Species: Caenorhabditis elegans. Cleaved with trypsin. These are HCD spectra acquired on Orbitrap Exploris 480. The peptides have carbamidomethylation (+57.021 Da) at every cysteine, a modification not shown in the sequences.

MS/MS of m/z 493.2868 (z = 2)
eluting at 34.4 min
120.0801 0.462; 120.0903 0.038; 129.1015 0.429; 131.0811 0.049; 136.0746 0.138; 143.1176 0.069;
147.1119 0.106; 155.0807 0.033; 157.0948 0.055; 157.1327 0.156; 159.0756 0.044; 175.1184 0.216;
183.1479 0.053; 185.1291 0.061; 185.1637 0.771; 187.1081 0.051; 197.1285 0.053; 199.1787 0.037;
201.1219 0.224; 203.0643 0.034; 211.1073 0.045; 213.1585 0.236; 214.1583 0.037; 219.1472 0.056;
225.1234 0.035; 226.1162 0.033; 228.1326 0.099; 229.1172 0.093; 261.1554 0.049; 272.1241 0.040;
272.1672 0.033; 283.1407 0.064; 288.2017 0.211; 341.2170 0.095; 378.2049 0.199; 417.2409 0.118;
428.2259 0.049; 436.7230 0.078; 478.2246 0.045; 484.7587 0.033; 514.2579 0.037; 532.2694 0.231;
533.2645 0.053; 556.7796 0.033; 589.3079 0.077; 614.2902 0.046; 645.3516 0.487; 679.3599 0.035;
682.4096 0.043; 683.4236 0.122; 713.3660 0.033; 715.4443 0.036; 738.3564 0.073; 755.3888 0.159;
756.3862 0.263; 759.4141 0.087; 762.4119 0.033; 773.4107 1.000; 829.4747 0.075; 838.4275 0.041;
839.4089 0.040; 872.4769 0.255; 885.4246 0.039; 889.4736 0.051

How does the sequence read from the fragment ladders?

At charge 2+, a precursor m/z of 493.2868 gives a neutral mass of 984.559 Da.

y series, C-terminal end first, starting from the mass of water plus a proton (19.018):
y1 175.1184: +156.1006 = R
y2 288.2017: +113.0833 = L/I
y3 417.2409: +129.0392 = E
y4 532.2694: +115.0285 = D
y5 645.3516: +113.0822 = L/I
y6 773.4107: +128.0591 = Q
y7 872.4769: +99.0662 = V
Gap from the last y ion to MH+: 113.09 = L/I

b ladder (N-terminus first), start = proton (1.007):
b2 213.1585: +212.1512 = perhaps L/I + V (order unknown)
b3 341.2170: +128.0585 = Q

Spectrum assigned to IVQLDEIR (calc. 984.560 Da). Telling L from I takes more than these masses.

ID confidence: 0.99
Fragment assignments: {"175.1184": "y1", "185.1637": "a2", "201.1219": "internal LD-CO", "213.1585": "b2", "228.1326": "internal VQ", "229.1172": "internal LD", "288.2017": "y2", "341.2170": "b3", "378.2049": "y6-H2O²⁺", "417.2409": "y3", "428.2259": "y7-NH3²⁺", "514.2579": "y4-H2O", "532.2694": "y4", "645.3516": "y5", "756.3862": "y6-NH3", "773.4107": "y6", "872.4769": "y7"}